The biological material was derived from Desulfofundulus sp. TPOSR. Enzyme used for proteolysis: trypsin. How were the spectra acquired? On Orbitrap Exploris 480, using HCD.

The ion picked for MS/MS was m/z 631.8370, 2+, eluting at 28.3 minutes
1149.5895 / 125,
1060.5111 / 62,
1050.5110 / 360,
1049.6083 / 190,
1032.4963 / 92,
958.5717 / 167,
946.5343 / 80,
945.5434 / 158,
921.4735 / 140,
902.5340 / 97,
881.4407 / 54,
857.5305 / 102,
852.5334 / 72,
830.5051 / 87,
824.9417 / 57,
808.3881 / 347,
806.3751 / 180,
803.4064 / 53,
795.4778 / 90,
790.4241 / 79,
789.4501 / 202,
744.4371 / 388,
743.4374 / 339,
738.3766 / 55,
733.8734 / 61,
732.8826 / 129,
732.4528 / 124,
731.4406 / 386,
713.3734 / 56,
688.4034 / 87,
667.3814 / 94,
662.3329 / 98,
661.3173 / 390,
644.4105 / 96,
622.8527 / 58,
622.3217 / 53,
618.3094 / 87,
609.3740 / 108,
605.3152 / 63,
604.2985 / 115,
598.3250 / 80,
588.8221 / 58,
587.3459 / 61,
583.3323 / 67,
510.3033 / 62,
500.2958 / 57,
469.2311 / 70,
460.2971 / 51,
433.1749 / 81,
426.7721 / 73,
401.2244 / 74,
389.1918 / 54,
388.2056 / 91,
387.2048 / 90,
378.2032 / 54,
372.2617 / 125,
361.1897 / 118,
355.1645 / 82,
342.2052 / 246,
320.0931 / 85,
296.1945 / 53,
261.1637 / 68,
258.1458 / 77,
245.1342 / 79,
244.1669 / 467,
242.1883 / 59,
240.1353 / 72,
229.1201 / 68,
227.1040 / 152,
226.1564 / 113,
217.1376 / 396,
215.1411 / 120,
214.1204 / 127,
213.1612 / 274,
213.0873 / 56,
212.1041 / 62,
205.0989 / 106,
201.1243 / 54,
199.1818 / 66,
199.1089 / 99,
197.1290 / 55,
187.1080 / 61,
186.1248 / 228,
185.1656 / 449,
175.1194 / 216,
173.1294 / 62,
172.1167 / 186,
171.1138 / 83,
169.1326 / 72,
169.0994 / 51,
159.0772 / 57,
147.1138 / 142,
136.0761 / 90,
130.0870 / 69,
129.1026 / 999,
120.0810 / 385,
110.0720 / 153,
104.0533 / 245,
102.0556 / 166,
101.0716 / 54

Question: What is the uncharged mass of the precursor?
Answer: 1261.659 Da, i.e. (m/z − 1.00728) × 2.

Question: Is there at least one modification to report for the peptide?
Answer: The answer is no.

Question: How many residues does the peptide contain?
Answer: A total of 12 residues.

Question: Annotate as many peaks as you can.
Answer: 147.1138: y1 +K, 378.2032: y4 +SSG, 604.2985: y6 +PE, 661.3173: y7 +G, 808.3881: y8 +F, 921.4735: y9 +L, 1050.5110: y10 +E, 1149.5895: y11 +V, 213.1612: b2 +IV, 342.2052: b3 +E, 129.1026: y1-H2O, 130.0870: y1-NH3, 186.1248: y2-H2O, 187.1080: y2-NH3, 185.1656: a2, 102.0556: imm(E), 120.0810: imm(F)

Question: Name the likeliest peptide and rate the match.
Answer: IVELFGPESSGK
Confidence: 99%

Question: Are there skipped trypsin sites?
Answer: None present.

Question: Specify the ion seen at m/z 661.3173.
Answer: The ion y7 gives the peak at m/z 661.3173; it corresponds to the last 7 residues (GPESSGK), charge 1+.

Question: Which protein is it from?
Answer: Protein RecA (recA, A0A1M6KZH3, Desulfofundulus thermosubterraneus), residues 67 to 78.